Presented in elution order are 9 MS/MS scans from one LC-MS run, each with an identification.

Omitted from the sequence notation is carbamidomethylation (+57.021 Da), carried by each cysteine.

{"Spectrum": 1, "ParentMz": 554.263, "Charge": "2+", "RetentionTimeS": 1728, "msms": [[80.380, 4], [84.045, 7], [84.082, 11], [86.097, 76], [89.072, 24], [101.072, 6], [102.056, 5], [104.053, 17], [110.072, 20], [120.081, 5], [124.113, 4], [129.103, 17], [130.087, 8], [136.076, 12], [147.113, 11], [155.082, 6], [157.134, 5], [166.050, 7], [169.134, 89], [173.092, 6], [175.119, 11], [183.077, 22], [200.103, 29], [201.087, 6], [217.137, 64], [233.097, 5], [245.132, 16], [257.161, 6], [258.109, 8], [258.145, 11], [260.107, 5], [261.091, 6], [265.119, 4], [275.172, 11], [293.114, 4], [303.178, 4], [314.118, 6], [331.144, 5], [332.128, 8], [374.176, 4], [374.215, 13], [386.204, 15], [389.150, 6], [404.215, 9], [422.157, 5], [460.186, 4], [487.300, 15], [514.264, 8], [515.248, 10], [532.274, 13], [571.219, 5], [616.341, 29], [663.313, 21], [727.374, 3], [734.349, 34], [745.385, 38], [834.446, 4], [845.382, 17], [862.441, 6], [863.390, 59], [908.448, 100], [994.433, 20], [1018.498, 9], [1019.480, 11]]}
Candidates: {"LMEAMQEQK": "99%"}
Elemental formula: C45H78N12O16S2
Theoretical neutral mass: 1106.5100 Da
Assignments: 84.045 = immonium E-H2O, 84.082 = immonium K-NH3, 86.097 = immonium L/I, 101.072 = immonium Q, 102.056 = immonium E, 104.053 = immonium M, 129.103 = y1-H2O, 130.087 = y1-NH3, 147.113 = y1, 173.092 = EA-CO internal, 183.077 = EA-H2O internal, 201.087 = EA internal, 217.137 = a2, 233.097 = ME-CO internal, 245.132 = b2, 257.161 = y2-H2O, 258.109 = QE internal, 258.145 = y2-NH3, 260.107 = MQ internal, 261.091 = ME internal, 275.172 = y2, 314.118 = MEA-H2O internal, 331.144 = AMQ internal, 332.128 = MEA internal, 374.176 = b3, 386.204 = y3-H2O, 389.150 = MQE internal, 404.215 = y3, 460.186 = EAMQ internal, 514.264 = y4-H2O, 515.248 = y4-NH3, 532.274 = y4, 663.313 = y5, 734.349 = y6, 845.382 = y7-H2O, 863.390 = y7, 994.433 = y8
Likely interfering peptide: AQYEEIAQR [z=2] - 175.119 = y1, 200.103 = b2, 303.178 = y2, 374.215 = y3, 487.300 = y4, 616.341 = y5, 745.385 = y6, 908.448 = y7

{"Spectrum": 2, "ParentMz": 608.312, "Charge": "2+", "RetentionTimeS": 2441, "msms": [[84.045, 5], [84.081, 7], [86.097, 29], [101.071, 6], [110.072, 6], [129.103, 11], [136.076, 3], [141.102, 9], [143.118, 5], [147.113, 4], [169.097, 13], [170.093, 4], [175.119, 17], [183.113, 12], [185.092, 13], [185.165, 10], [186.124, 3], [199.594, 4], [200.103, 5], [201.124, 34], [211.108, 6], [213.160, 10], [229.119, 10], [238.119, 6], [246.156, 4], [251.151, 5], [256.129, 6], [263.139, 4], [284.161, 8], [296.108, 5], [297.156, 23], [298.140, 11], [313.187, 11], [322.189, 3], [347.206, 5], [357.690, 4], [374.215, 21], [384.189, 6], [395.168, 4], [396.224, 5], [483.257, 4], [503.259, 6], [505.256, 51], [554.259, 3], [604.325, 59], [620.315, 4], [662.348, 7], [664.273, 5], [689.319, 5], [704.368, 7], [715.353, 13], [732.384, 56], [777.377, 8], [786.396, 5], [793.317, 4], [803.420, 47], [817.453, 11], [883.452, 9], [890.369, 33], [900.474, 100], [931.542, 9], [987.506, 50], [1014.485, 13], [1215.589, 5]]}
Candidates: {"EVSPAQVMGAAR": "99%"}
Elemental formula: C50H86N16O17S
Theoretical neutral mass: 1214.6078 Da
Assignments: 84.045 = immonium E-H2O, 101.071 = immonium Q, 141.102 = PA-CO internal, 169.097 = PA internal, 175.119 = y1, 185.092 = SP internal, 200.103 = AQ internal, 201.124 = a2, 211.108 = b2-H2O, 229.119 = b2, 238.119 = SPA-H2O internal, 246.156 = y2, 256.129 = SPA internal, 284.161 = VSP internal, 297.156 = PAQ internal, 298.140 = b3-H2O, 374.215 = y4, 384.189 = SPAQ internal, 396.224 = PAQV internal, 505.256 = y5, 604.325 = y6, 715.353 = y7-NH3, 732.384 = y7, 786.396 = y8-NH3, 803.420 = y8, 883.452 = y9-NH3, 900.474 = y9, 987.506 = y10

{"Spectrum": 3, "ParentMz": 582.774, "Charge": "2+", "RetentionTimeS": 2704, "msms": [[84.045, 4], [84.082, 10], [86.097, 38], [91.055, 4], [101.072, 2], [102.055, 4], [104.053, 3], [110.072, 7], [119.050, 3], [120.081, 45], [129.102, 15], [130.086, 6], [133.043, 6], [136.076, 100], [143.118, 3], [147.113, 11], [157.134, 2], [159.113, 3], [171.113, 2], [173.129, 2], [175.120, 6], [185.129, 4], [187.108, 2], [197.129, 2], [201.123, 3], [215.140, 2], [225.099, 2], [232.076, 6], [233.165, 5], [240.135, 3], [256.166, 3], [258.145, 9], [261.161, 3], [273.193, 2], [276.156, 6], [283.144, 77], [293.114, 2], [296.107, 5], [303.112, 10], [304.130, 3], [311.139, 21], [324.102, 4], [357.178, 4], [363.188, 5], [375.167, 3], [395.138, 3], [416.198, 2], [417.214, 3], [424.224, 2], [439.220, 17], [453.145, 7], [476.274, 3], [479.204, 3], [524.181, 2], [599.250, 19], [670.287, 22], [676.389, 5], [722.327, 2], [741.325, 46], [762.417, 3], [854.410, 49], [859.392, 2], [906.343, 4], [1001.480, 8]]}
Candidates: {"YFLAACYEK": "99%"}
Elemental formula: C55H77N11O15S
Theoretical neutral mass: 1163.5321 Da
Assignments: 84.045 = immonium E-H2O, 84.082 = immonium K-NH3, 86.097 = immonium L/I, 102.055 = immonium E, 120.081 = immonium F, 129.102 = y1-H2O, 130.086 = y1-NH3, 133.043 = immonium C(cam), 136.076 = immonium Y, 147.113 = y1, 157.134 = LA-CO internal, 185.129 = LA internal, 232.076 = AC internal, 233.165 = FL-CO internal, 256.166 = LAA internal, 258.145 = y2-H2O, 261.161 = FL internal, 276.156 = y2, 283.144 = a2, 293.114 = YE internal, 296.107 = CY-CO internal, 303.112 = AAC internal, 311.139 = b2, 324.102 = CY internal, 395.138 = ACY internal, 416.198 = LAAC internal, 424.224 = b3, 439.220 = y3, 453.145 = CYE internal, 524.181 = ACYE internal, 599.250 = y4, 670.287 = y5, 741.325 = y6, 854.410 = y7, 1001.480 = y8

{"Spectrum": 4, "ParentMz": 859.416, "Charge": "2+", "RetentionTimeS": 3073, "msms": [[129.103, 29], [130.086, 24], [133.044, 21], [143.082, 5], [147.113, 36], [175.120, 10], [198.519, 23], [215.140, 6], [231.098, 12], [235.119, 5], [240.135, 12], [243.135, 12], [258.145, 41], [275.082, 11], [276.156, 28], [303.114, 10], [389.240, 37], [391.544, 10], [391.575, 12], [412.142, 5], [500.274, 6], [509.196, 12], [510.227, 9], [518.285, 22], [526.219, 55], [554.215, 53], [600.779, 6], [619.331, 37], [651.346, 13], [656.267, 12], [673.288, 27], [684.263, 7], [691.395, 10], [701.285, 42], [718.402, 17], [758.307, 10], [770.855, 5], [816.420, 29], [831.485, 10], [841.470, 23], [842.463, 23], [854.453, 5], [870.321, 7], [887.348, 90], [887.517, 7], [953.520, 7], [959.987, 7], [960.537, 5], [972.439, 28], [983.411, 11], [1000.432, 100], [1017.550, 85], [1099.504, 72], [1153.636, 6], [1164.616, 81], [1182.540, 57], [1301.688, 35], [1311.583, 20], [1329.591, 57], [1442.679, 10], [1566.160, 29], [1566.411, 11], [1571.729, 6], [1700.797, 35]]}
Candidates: {"AACNHFGEIVTELEK": "99%"}
Elemental formula: C74H116N20O25S
Theoretical neutral mass: 1716.8141 Da
Assignments: 129.103 = y1-H2O, 130.086 = y1-NH3, 133.044 = immonium C(cam), 143.082 = b2, 147.113 = y1, 215.140 = EI-CO internal, 231.098 = TE internal, 243.135 = EI internal, 258.145 = y2-H2O, 275.082 = CN internal, 276.156 = y2, 303.114 = b3, 389.240 = y3, 412.142 = CNH internal, 500.274 = y4-H2O, 518.285 = y4, 526.219 = a5, 554.215 = b5, 600.779 = b11++, 619.331 = y5, 651.346 = y11++, 673.288 = a6, 684.263 = b6-NH3, 701.285 = b6, 718.402 = y6, 758.307 = b7, 831.485 = y7, 870.321 = b8-NH3, 887.348 = b8, 960.537 = y8, 972.439 = a9, 983.411 = b9-NH3, 1000.432 = b9, 1017.550 = y9, 1099.504 = b10, 1164.616 = y10, 1182.540 = b11-H2O, 1301.688 = y11, 1311.583 = b12-H2O, 1329.591 = b12, 1442.679 = b13, 1571.729 = b14

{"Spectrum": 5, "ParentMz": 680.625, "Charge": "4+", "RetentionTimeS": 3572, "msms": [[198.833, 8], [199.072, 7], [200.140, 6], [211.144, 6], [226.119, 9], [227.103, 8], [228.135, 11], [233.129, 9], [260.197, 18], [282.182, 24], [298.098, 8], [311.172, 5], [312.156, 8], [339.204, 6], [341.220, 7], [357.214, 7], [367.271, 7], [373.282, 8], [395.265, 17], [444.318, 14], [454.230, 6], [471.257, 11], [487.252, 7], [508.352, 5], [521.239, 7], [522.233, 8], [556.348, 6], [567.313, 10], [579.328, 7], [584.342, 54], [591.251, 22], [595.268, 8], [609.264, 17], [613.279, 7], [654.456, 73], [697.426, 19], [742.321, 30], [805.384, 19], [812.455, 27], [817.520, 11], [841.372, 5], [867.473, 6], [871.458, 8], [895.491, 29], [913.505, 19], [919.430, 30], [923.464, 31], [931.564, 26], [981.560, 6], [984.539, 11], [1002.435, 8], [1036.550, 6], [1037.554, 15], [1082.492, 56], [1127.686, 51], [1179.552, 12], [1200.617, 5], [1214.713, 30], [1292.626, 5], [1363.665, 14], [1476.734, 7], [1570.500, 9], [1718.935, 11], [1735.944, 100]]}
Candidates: {"DKINILDTAPEGTHSPVNYPIAIIK": "99%"}
Elemental formula: C123H199N31O38
Theoretical neutral mass: 2718.4592 Da
Assignments: 200.140 = IN-CO internal, 211.144 = PI internal, 226.119 = b2-H2O, 227.103 = b2-NH3, 228.135 = IN internal, 260.197 = y2, 282.182 = PIA internal, 311.172 = PVN internal, 339.204 = b3-H2O, 341.220 = INI internal, 357.214 = b3, 373.282 = y3, 395.265 = PIAI internal, 444.318 = y4, 454.230 = b4-NH3, 471.257 = b4, 508.352 = PIAII internal, 522.233 = PEGTH internal, 556.348 = a5, 567.313 = b5-NH3, 584.342 = b5, 609.264 = PEGTHS internal, 654.456 = y6, 697.426 = b6, 812.455 = b7, 817.520 = y7, 895.491 = b8-H2O, 913.505 = b8, 931.564 = y8, 984.539 = b9, 1127.686 = y10, 1214.713 = y11, 1735.944 = y16
Likely interfering peptide: CHTTIEPYLSEQWFVK [z=3] - 298.098 = b2, 579.328 = y4, 613.279 = b5, 742.321 = b6, 923.464 = y7, 1002.435 = b8, 1036.550 = y8

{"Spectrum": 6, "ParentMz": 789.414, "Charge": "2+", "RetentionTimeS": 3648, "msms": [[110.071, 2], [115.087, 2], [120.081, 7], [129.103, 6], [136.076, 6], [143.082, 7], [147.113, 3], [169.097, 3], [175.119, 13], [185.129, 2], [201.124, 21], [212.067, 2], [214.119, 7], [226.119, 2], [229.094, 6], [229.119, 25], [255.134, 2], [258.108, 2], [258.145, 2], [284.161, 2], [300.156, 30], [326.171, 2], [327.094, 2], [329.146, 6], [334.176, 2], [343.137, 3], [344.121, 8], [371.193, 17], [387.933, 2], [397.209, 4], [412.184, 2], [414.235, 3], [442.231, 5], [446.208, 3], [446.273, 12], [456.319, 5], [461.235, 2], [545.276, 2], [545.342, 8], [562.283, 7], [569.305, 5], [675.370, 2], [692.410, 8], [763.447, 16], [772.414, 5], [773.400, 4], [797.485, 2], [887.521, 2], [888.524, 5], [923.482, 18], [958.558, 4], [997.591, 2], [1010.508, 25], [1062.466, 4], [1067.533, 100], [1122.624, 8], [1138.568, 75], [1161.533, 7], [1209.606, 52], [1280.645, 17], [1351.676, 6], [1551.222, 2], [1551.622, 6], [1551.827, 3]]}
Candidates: {"NNDLYAVIITGAGEK": "90%"}
Elemental formula: C69H112N18O24
Theoretical neutral mass: 1576.8097 Da
Assignments: 129.103 = y1-H2O, 136.076 = immonium Y, 147.113 = y1, 212.067 = b2-NH3, 229.094 = b2, 258.145 = y2-H2O, 327.094 = b3-NH3, 344.121 = b3, 461.235 = y5, 562.283 = y6, 675.370 = y7, 887.521 = y9, 958.558 = y10
Likely interfering peptide: DIAAAAGSCAFVSALR [z=2] - 175.119 = y1, 229.119 = b2, 300.156 = b3, 371.193 = b4, 442.231 = b5, 446.273 = y4, 545.342 = y5, 692.410 = y6, 763.447 = y7, 923.482 = y8, 1010.508 = y9, 1067.533 = y10, 1138.568 = y11, 1209.606 = y12, 1280.645 = y13, 1351.676 = y14

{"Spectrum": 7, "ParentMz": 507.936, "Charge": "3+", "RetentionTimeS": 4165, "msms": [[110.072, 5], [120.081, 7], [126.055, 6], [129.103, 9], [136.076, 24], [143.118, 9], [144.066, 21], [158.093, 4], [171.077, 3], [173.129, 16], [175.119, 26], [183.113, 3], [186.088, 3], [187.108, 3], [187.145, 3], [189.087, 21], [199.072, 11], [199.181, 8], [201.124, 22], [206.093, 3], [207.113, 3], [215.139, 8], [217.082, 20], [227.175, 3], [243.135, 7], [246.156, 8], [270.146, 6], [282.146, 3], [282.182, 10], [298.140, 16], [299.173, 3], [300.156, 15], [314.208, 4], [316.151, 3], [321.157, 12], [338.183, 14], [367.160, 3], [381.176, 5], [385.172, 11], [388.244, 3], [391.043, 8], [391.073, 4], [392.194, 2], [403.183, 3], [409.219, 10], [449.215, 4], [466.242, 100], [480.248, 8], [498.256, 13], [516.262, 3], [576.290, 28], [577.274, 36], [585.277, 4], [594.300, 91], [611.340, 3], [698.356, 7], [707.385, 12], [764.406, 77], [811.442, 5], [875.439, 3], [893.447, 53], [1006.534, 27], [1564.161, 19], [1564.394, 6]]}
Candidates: {"DTVSLLEGLQGAYR": "99%"}
Elemental formula: C66H108N18O23
Theoretical neutral mass: 1520.7835 Da
Assignments: 136.076 = immonium Y, 158.093 = y1-NH3, 173.129 = TV-CO internal, 175.119 = y1, 183.113 = TV-H2O internal, 186.088 = QG internal, 187.108 = VS internal, 189.087 = a2, 199.072 = b2-H2O, 199.181 = LL-CO internal, 201.124 = TV internal, 215.139 = LE-CO internal, 217.082 = b2, 227.175 = LL internal, 243.135 = LE internal, 282.146 = LEG-H2O internal, 298.140 = b3-H2O, 299.173 = GLQ internal, 300.156 = LEG internal, 314.208 = SLL internal, 316.151 = b3, 321.157 = y2-NH3, 338.183 = y2, 385.172 = b4-H2O, 392.194 = y3-NH3, 403.183 = b4, 409.219 = y3, 449.215 = y4-NH3, 466.242 = y4, 498.256 = b5-H2O, 516.262 = b5, 577.274 = y5-NH3, 594.300 = y5, 611.340 = b6-H2O, 707.385 = y6, 764.406 = y7, 875.439 = y8-H2O, 893.447 = y8, 1006.534 = y9

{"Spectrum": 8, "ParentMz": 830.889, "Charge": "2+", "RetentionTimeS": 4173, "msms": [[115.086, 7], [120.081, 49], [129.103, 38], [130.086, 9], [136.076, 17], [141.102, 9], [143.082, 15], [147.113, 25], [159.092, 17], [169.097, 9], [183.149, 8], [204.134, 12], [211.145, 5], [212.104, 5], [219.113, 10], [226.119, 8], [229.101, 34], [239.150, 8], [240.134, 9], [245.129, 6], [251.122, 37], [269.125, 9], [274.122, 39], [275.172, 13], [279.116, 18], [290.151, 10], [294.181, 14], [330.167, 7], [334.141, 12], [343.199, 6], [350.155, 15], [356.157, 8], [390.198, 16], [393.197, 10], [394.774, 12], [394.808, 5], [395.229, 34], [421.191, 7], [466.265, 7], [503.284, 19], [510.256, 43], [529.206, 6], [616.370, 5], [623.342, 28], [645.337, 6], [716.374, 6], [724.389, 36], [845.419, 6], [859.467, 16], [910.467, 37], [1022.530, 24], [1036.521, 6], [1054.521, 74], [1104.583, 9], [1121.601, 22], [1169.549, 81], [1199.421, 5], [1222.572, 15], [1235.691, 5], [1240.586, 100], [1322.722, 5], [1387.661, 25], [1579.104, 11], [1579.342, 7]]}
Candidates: {"AAMFADGSWTLDTFK": "99%"}
Elemental formula: C76H109N17O23S
Theoretical neutral mass: 1659.7603 Da
Assignments: 115.086 = a2, 120.081 = immonium F, 129.103 = y1-H2O, 130.086 = y1-NH3, 143.082 = b2, 147.113 = y1, 159.092 = immonium W, 219.113 = FA internal, 251.122 = MF-CO internal, 274.122 = b3, 279.116 = MF internal, 294.181 = y2, 330.167 = TLD internal, 334.141 = FAD internal, 350.155 = AMF internal, 393.197 = a4, 395.229 = y3, 421.191 = b4, 510.256 = y4, 623.342 = y5, 724.389 = y6, 910.467 = y7, 1054.521 = y9, 1169.549 = y10, 1222.572 = y11-H2O, 1240.586 = y11, 1387.661 = y12
Likely interfering peptide: APGNSIVYGWIIDAGK [z=2] - 169.097 = b2, 204.134 = y2, 226.119 = b3, 275.172 = y3, 390.198 = y4, 503.284 = y5, 616.370 = y6, 859.467 = y8, 1022.530 = y9, 1121.601 = y10

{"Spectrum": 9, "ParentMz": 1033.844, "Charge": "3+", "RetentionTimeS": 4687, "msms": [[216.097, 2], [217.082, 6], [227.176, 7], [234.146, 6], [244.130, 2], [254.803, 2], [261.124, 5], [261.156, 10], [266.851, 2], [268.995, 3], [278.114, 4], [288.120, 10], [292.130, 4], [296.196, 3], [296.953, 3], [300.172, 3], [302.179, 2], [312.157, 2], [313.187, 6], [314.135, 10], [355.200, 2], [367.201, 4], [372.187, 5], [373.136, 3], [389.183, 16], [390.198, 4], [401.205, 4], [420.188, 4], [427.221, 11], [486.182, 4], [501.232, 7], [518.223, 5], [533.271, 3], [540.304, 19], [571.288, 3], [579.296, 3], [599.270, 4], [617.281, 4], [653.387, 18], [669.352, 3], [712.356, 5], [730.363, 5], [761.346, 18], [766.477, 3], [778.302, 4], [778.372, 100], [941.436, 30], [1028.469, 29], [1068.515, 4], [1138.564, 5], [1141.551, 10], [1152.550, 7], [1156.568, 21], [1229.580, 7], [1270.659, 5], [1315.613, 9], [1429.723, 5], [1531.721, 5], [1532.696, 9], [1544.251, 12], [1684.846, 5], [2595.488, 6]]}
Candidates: {"IISEASEPTDLIIWSESSLSYPYQENK": "90%"}
Elemental formula: C139H211N31O49
Theoretical neutral mass: 3098.4972 Da
Assignments: 217.082 = SE internal, 227.176 = b2, 244.130 = y2-NH3, 261.124 = YP internal, 261.156 = y2, 288.120 = SEA internal, 292.130 = YQ internal, 296.196 = b3-H2O, 300.172 = IW internal, 314.135 = SEP internal, 372.187 = y3-H2O, 389.183 = PYQ internal, 390.198 = y3, 401.205 = ISEA internal, 427.221 = PTDL internal, 501.232 = y4-NH3, 518.223 = PYQE internal, 540.304 = PTDLI internal, 571.288 = y9++, 653.387 = PTDLII internal, 712.356 = b7-H2O, 730.363 = b7, 761.346 = y6-NH3, 778.372 = y6, 941.436 = y7, 1028.469 = y8, 1138.564 = b11-H2O, 1141.551 = y9, 1156.568 = b11, 1315.613 = y11

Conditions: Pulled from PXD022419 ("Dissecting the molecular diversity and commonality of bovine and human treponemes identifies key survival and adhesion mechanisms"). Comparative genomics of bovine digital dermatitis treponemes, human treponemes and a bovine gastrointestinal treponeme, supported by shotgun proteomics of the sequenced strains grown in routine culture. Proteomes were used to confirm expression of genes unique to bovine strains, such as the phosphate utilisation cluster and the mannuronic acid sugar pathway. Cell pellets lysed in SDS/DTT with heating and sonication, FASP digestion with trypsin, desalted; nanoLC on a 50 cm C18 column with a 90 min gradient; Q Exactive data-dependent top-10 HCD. Enzymatic digestion was performed using trypsin. The peptides were measured on Q Exactive.